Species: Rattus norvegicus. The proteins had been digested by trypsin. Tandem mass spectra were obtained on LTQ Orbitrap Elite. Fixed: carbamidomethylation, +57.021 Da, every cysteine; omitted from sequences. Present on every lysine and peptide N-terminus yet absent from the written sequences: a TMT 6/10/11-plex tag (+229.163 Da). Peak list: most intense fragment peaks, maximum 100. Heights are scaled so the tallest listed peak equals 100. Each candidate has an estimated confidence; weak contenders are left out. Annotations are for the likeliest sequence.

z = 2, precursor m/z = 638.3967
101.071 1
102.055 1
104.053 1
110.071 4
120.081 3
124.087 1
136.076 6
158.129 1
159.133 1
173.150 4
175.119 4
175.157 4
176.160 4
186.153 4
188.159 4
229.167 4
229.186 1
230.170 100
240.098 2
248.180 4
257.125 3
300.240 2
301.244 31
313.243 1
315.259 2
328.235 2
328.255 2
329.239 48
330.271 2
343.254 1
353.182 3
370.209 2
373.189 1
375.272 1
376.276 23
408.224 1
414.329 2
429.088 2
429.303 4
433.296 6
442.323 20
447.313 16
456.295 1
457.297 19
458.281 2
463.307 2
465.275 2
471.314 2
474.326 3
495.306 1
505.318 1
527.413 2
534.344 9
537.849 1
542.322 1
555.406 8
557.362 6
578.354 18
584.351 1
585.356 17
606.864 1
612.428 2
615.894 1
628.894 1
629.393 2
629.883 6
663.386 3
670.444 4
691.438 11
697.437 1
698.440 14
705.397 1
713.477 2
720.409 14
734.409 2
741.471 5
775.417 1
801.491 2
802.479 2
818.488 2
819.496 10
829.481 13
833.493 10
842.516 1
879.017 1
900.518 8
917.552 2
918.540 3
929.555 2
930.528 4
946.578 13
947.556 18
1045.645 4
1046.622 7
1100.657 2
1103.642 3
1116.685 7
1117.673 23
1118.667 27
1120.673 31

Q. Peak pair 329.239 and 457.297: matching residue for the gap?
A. A gap of 128.058 fits glutamine (Q), residue mass 128.059.

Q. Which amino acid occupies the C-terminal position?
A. K = lysine.

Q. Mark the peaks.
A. 376.28 y1; 447.31 y2; 578.35 y3; 691.44 y4; 819.50 y5; 947.56 y6; 329.24 b1; 457.30 b2; 585.36 b3; 698.44 b4; 829.48 b5; 900.52 b6; 930.53 y6-NH3; 301.24 a1; 429.30 a2; 557.36 a3; 670.44 a4; 801.49 a5; 629.39 p-H2O(2+); 629.88 p-NH3(2+); 370.21 internal-QQL; 373.19 internal-QLM; 101.07 Q immonium; 104.05 M immonium; 230.17 whole tag

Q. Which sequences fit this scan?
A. VQQLMAK, near certain, 99%

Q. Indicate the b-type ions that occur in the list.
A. b1, b2, b3, b4, b5 and b6.